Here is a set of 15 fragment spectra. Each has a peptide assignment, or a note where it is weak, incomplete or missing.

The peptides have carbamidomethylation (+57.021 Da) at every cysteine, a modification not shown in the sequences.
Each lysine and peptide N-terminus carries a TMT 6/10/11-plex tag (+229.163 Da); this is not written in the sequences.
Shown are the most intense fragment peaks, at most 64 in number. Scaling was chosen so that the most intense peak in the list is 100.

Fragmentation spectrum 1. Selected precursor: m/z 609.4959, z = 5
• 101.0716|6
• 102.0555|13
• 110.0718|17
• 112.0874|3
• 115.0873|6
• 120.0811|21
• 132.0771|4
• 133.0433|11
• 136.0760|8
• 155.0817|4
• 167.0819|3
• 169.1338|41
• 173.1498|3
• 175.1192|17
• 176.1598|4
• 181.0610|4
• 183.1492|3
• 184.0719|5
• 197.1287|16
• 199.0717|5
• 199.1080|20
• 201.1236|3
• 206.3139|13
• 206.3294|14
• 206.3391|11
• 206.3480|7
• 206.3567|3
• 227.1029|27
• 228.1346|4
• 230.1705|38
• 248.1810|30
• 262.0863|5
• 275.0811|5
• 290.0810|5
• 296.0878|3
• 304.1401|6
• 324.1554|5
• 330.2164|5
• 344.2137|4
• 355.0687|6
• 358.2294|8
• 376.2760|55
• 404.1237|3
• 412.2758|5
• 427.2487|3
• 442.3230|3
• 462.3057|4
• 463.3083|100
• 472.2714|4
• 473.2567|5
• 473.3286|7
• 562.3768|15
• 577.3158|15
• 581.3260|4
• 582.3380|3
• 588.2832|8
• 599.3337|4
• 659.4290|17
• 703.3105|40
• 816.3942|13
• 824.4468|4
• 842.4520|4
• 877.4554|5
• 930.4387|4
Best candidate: none found

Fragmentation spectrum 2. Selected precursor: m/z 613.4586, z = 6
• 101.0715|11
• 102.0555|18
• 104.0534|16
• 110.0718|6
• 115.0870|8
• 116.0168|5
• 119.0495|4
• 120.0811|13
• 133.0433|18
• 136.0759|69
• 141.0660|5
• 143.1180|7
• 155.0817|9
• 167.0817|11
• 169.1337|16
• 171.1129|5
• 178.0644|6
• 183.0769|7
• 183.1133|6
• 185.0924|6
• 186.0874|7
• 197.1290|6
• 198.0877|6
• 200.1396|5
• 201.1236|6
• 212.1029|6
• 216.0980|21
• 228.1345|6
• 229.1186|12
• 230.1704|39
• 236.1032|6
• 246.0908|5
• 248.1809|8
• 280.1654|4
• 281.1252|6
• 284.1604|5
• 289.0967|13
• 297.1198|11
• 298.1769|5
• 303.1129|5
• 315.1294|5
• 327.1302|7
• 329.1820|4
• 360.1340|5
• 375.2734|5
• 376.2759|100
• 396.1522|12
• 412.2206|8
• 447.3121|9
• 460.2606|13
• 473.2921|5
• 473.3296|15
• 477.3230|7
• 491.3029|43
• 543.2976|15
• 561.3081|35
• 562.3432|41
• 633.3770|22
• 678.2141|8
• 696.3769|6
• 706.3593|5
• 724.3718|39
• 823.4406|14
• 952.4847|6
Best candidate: no confident match

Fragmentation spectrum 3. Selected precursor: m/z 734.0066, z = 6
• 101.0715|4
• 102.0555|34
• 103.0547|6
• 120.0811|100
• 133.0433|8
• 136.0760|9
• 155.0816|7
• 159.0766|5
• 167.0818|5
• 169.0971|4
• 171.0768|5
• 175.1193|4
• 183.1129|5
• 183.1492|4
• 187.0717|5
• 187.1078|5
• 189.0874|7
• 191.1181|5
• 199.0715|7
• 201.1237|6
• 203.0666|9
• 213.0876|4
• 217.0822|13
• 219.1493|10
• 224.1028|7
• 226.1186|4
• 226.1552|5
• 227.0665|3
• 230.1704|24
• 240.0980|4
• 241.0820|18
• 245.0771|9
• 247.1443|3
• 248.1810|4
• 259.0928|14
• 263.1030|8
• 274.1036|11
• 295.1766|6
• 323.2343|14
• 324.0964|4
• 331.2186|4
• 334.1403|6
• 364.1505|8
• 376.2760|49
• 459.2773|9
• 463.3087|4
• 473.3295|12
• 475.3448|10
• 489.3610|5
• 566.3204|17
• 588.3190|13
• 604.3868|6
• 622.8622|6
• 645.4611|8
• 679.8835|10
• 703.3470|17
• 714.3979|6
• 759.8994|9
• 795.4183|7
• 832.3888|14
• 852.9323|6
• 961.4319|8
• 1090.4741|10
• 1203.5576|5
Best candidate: not identified

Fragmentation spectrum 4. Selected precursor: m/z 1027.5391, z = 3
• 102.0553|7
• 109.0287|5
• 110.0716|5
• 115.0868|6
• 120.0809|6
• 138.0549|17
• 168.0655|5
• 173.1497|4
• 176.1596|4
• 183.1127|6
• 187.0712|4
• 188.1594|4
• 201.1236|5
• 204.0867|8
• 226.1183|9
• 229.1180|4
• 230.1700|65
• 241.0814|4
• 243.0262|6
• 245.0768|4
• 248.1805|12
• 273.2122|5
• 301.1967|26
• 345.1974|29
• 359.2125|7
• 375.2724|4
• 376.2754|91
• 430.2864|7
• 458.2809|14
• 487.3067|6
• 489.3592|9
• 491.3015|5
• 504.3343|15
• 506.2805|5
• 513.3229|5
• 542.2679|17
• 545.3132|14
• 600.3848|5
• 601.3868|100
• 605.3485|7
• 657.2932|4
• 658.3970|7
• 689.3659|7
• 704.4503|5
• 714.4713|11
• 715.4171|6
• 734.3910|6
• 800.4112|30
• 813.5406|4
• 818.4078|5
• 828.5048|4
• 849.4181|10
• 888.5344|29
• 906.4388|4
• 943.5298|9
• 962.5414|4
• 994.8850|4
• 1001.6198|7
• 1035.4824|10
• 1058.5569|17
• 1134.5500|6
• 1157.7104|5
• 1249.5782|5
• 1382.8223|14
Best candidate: no reliable match

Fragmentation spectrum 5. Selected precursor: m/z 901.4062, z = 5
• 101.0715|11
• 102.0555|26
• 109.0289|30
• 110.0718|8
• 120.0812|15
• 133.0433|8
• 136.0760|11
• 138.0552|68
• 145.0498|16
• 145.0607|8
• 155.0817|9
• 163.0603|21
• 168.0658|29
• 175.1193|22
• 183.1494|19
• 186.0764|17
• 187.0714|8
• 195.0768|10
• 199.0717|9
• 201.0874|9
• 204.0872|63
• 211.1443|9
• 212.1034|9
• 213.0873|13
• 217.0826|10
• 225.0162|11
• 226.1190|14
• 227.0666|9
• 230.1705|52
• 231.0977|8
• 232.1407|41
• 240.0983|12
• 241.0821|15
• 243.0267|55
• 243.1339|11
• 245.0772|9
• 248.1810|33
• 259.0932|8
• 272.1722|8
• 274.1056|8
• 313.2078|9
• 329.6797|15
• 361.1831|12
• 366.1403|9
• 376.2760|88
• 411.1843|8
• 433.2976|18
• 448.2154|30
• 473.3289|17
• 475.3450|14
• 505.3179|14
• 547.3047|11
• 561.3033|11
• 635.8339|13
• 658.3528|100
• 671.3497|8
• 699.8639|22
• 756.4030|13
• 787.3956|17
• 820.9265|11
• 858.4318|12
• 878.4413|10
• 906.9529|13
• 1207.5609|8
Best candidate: no reliable match

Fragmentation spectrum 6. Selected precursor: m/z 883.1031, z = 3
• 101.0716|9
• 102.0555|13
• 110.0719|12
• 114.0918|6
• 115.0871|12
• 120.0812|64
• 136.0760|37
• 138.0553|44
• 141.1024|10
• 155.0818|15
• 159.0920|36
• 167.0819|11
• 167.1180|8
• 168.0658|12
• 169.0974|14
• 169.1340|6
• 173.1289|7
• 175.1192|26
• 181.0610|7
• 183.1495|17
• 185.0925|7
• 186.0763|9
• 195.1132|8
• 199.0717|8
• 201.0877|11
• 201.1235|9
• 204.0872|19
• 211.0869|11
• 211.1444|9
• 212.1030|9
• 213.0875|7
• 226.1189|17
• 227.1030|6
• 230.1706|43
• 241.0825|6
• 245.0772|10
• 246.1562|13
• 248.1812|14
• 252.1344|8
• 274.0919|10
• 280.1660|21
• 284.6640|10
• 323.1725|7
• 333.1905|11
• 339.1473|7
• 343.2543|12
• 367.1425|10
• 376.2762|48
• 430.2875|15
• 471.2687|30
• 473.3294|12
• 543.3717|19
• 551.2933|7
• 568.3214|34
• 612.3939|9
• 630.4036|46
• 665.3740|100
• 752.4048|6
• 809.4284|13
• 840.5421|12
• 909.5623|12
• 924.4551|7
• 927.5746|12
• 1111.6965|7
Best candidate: no confident match

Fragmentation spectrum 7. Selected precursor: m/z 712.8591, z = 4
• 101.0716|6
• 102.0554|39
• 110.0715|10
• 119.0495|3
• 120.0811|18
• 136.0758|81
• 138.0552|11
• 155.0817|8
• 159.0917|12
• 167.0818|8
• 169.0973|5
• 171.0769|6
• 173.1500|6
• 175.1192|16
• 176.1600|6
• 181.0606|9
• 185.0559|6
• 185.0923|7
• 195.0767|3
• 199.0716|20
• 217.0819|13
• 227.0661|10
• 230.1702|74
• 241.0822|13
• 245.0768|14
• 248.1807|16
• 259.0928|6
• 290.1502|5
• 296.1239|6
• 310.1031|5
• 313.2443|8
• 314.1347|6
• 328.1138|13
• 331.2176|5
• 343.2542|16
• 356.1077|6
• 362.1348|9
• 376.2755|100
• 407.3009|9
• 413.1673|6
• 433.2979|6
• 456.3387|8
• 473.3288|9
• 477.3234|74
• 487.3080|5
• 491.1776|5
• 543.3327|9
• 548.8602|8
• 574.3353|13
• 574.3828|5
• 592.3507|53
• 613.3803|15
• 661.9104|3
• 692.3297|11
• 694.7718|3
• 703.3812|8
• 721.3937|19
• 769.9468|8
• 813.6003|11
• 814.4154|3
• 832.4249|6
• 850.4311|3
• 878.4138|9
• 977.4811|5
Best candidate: no confident match

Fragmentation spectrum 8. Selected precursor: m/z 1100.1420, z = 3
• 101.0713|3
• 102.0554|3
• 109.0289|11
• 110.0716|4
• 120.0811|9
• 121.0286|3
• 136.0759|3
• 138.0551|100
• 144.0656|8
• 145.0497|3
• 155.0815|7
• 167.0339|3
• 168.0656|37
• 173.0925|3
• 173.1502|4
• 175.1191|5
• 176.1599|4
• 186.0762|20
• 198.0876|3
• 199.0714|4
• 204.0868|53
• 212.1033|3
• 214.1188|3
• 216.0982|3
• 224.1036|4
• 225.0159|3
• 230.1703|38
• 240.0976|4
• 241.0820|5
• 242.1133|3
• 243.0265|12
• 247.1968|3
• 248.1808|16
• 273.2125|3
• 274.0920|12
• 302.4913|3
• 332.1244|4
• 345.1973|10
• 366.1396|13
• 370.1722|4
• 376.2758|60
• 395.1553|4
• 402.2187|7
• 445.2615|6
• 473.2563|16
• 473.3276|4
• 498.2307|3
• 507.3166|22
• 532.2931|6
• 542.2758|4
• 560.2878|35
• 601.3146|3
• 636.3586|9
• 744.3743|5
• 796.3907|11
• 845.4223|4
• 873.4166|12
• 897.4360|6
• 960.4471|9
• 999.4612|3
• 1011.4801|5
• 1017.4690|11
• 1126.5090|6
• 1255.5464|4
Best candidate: not identified

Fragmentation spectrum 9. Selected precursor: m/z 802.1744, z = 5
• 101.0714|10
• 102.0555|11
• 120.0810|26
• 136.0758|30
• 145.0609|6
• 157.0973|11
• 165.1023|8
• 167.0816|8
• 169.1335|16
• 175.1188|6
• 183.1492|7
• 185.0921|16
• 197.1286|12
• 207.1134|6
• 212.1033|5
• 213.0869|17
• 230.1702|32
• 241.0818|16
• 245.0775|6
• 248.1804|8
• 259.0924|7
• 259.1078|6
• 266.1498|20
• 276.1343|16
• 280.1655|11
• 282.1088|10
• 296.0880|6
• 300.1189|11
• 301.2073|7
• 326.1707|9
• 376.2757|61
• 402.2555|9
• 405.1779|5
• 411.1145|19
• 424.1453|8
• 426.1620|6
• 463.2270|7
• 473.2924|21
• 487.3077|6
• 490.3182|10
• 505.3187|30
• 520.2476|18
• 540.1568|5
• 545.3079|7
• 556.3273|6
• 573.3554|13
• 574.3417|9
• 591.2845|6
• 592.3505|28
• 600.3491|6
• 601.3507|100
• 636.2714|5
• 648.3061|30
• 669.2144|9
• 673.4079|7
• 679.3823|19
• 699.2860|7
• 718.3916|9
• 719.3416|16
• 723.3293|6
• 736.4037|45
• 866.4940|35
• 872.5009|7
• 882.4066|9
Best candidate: unknown

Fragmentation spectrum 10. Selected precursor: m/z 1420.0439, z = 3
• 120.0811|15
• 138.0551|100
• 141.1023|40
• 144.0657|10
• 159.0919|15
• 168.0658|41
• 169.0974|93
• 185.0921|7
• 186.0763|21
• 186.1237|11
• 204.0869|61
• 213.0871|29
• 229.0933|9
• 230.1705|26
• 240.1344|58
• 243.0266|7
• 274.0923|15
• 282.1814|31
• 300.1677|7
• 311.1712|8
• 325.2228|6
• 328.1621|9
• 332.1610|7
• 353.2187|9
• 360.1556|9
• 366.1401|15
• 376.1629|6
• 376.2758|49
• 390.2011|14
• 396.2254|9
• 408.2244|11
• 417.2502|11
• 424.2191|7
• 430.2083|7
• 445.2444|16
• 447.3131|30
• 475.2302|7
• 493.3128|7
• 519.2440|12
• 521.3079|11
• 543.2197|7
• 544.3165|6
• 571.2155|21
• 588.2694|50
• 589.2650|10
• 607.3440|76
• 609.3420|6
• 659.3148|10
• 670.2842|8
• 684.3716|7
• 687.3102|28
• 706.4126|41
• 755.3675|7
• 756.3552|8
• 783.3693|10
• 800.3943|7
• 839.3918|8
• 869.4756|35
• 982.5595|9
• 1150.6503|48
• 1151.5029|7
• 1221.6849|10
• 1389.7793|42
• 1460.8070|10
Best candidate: unknown

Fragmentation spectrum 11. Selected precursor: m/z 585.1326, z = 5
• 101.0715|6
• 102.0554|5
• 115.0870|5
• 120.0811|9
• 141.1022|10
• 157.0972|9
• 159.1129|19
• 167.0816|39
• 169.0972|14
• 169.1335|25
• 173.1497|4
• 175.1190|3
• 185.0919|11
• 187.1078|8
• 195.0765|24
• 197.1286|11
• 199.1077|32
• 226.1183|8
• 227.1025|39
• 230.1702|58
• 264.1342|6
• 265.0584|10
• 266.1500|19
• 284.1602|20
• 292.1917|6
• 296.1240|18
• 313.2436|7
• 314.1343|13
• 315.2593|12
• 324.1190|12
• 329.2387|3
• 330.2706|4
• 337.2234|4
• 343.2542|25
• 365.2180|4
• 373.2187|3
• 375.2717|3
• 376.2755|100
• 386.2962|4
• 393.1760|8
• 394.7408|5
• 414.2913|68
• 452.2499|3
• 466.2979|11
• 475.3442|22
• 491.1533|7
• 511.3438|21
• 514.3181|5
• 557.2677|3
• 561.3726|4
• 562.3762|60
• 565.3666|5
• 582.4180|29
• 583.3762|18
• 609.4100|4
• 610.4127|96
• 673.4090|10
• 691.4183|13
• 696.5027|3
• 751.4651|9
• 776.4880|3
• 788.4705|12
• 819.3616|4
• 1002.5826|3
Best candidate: not identified

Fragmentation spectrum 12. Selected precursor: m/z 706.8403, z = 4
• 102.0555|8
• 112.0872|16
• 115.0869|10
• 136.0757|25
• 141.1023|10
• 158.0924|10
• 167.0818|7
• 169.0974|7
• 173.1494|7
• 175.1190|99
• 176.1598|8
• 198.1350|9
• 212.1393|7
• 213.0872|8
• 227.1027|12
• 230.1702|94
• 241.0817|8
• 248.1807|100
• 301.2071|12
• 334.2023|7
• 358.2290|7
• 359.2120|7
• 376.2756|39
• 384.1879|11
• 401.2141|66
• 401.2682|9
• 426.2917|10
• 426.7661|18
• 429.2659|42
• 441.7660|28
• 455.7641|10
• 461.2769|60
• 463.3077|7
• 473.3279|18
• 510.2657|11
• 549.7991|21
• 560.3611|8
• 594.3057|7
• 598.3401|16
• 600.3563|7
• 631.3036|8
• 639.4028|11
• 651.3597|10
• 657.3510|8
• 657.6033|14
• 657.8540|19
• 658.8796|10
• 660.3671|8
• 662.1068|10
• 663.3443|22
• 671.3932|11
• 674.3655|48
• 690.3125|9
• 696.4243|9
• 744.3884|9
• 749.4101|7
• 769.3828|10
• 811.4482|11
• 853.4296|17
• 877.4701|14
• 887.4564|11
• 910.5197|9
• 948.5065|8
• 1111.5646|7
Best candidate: no peptide assigned

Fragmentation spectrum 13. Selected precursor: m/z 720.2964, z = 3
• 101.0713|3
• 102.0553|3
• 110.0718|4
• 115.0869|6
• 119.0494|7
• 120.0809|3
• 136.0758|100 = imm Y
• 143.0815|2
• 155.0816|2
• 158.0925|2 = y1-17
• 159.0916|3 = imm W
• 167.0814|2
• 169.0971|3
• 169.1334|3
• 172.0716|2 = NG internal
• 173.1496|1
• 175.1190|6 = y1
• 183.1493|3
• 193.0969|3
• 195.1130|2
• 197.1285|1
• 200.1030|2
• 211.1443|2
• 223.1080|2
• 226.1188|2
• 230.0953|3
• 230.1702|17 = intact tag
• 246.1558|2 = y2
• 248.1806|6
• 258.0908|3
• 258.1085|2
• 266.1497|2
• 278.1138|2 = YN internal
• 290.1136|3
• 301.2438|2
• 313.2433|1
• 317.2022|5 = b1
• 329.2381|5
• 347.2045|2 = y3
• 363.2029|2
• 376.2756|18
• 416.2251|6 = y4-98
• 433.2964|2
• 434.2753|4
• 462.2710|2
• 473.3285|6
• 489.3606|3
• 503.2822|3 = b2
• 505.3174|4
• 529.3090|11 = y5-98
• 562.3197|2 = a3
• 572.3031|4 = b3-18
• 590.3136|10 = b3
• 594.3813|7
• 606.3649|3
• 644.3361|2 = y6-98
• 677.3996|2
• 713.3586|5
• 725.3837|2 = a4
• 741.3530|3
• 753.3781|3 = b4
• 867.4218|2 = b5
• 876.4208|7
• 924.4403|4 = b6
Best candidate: SWSYNGYYS[+79.9663]DLS[+79.9663]TAR
Reliability: 0.55
Lower-ranked matches: SWSYNGYY[+79.9663]SDLS[+79.9663]TAR (confidence 0.20); SWSYNGY[+79.9663]YSDLS[+79.9663]TAR (confidence 0.20)
Same sequence; the site is what is uncertain.

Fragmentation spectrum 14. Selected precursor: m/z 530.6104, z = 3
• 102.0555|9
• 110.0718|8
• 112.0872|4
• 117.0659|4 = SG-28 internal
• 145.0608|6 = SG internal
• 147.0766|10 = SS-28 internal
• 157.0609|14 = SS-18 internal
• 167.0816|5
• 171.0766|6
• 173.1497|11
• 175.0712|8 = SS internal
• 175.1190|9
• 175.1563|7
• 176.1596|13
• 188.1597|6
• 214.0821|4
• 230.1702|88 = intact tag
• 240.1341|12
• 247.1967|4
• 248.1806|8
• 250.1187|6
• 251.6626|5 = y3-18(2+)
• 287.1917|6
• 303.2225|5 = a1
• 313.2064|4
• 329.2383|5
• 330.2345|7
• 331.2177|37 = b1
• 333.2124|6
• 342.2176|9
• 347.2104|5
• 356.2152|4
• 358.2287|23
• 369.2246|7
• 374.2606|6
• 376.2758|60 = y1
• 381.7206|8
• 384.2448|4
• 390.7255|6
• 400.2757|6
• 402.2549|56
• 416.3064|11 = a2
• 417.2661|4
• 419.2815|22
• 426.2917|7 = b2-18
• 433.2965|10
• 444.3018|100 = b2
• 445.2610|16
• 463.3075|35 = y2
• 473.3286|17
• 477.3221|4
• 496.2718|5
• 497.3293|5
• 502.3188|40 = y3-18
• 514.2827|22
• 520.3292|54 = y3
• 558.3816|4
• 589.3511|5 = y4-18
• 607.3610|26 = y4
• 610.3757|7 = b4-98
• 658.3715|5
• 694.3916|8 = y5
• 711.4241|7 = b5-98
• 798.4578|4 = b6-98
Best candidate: TLPS[+79.9663]TSSSGSK
Reliability: 0.70
Lower-ranked matches: TLPST[+79.9663]SSSGSK (confidence 0.15); TLPSTS[+79.9663]SSGSK (confidence 0.10)
Same sequence; the site is what is uncertain.

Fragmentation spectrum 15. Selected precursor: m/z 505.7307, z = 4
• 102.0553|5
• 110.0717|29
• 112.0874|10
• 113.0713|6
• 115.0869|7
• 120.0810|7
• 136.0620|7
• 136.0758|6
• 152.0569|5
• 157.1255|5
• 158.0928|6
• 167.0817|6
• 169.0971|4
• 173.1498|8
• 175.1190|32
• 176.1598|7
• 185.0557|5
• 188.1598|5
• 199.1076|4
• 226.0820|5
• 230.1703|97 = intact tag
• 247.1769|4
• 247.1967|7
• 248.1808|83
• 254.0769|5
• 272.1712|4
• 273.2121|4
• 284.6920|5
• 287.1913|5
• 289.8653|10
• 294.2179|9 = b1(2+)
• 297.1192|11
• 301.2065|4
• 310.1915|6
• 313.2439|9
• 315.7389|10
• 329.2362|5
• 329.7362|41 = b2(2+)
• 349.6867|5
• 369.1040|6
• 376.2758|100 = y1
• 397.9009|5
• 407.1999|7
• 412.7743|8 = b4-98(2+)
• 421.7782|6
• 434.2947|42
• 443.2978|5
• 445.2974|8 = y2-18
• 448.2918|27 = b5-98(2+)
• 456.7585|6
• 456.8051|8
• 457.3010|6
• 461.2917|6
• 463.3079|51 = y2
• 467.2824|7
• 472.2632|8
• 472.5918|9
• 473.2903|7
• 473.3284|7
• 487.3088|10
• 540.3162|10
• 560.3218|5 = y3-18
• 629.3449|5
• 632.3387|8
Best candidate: KAPS[+79.9663]AS[+79.9663]DS[+79.9663]DSK
Reliability: 0.90
Lower-ranked matches: KAPS[+79.9663]ASDS[+79.9663]DS[+79.9663]K (confidence 0.05)
Same sequence; the site is what is uncertain.
Chemical formula: C67[13C]12H136N16[15N]3O35P3; Calculated mass: 2018.8973 Da; Bonds covered: 4 of 10

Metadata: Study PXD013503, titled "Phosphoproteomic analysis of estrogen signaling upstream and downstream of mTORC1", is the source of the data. Derived from Homo sapiens. Cells digested with trypsin, TMT-labelled, phosphopeptide-enriched and fractionated; LC-MS/MS on a Q Exactive. The spectra were recorded on Q Exactive.